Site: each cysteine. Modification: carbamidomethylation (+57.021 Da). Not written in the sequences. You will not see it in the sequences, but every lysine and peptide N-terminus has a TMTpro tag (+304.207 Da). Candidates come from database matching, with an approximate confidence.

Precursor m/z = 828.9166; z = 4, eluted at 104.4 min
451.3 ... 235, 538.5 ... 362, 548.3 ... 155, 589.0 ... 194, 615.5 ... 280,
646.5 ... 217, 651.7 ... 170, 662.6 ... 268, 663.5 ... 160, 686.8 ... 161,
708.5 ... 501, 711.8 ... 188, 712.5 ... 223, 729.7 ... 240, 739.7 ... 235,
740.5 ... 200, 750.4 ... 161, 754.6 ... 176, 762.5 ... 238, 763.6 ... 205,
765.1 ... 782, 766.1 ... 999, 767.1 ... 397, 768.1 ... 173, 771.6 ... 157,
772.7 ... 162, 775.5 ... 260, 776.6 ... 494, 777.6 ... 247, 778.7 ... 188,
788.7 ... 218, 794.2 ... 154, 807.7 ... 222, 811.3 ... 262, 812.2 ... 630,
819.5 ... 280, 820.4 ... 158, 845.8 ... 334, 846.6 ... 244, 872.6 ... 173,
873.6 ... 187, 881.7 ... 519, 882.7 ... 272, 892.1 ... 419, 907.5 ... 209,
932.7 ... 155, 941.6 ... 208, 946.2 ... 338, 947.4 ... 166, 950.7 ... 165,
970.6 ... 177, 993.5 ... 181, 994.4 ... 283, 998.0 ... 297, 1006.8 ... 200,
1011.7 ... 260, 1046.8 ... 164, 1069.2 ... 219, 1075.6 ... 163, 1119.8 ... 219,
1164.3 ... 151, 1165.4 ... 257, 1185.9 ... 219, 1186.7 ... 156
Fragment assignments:
538.5 → b8²⁺
615.5 → y6
662.6 → b3
762.5 → y7
766.1 → y15²⁺
775.5 → b4
776.6 → b12²⁺
812.2 → b13²⁺
819.5 → y8
820.4 → y8 iso1
845.8 → y16²⁺
881.7 → y17²⁺
892.1 → b14²⁺
932.7 → y9
946.2 → y18²⁺
1011.7 → y19²⁺
1069.2 → y20²⁺
1075.6 → b8
1119.8 → y21²⁺
Rank 1: IIMIGDGATDMEACPPADAFIGFGGNVIR (0.99)
Mods: only the fixed ones
Molecular formula: C139[13C]7H231N35[15N]2O44S3
Calculated monoisotopic mass: 3311.6313 Da
Error: +1.8 ppm
Intensity explained: 40%
Backbone bonds with an ion: 13 of 28
Source protein: Phosphoserine phosphatase (PSPH, P78330)
Protein positions: 174-202
Precursor neutral mass: 3311.637 Da

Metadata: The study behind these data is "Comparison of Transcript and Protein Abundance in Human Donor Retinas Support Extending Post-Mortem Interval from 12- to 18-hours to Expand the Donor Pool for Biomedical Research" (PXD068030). organism=Homo sapiens. Digest: trypsin. Instrument and fragmentation method: Orbitrap Eclipse, CID. Fragment masses are of low resolution, good to about 0.5 m/z.